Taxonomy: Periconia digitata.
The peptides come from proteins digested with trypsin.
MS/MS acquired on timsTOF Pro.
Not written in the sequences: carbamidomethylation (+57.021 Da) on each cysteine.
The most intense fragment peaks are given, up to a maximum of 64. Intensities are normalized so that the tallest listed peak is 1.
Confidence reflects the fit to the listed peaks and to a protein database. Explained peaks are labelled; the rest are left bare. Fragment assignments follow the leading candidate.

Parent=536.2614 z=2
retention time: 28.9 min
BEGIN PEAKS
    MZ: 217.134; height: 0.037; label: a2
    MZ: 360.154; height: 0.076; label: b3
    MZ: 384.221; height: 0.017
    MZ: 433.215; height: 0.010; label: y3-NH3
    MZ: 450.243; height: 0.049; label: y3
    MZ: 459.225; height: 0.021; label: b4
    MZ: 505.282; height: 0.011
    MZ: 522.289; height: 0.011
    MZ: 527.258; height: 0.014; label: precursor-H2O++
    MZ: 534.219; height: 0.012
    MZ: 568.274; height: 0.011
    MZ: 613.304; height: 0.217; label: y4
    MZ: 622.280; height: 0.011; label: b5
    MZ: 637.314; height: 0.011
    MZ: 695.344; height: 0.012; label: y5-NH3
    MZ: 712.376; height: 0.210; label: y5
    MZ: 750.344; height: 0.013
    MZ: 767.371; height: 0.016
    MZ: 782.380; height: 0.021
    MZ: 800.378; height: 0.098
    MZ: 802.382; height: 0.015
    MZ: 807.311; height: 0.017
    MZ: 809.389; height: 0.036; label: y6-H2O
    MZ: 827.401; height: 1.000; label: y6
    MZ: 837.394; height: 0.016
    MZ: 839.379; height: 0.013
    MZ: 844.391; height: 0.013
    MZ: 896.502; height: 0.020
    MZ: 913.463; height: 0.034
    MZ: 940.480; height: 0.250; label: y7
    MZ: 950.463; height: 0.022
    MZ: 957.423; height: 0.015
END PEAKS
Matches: {"MLDVYFQR": "99%"}
Calculated mass: 1070.5219 Da | Precursor error: -12.7 ppm | Matched intensity: 83% | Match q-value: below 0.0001 | Precursor neutral mass: 1070.508 Da | Order not shown by the fragments: F6-R8